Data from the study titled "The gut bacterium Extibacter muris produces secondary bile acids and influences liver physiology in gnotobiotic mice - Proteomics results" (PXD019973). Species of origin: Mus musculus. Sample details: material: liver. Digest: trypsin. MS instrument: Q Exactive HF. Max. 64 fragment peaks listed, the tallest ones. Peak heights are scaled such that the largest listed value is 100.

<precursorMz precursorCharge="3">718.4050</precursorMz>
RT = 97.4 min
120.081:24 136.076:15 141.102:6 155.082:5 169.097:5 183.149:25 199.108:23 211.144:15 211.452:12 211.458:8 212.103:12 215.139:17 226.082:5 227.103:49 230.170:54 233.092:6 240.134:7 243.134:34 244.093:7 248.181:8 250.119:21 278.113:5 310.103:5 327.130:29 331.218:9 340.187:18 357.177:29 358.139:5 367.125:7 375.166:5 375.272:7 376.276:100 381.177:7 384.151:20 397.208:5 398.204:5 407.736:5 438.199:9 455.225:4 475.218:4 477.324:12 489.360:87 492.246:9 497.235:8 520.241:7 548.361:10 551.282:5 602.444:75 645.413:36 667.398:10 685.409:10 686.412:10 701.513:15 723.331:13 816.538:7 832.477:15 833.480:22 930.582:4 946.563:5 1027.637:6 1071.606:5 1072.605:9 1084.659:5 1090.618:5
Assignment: LENYPIPELGPNDVLLK(tmt), almost certain, 99%
PTMs: a TMT 6/10/11-plex tag on K17
Calculated monoisotopic mass: 2152.1983 Da
Precursor mass error: -2.4 ppm
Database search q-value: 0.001
Protein's organism: Mus musculus
Measured neutral mass: 2152.193 Da
Peaks accounted for: y1 = 376.276 | y2 = 489.360 | y3 = 602.444 | y4 = 701.513 | y5 = 816.538 | y6 = 930.582 | y7 = 1027.637 | y8 = 1084.659 | b2 = 243.134 | b3 = 357.177 | b4 = 520.241 | a2 = 215.139 | a4 = 492.246 | internal PND = 327.130 | internal IPE = 340.187 | internal NYP = 375.166 | internal GPND = 384.151 | internal PELG = 397.208 | imm. Y = 136.076 | tag ion = 230.170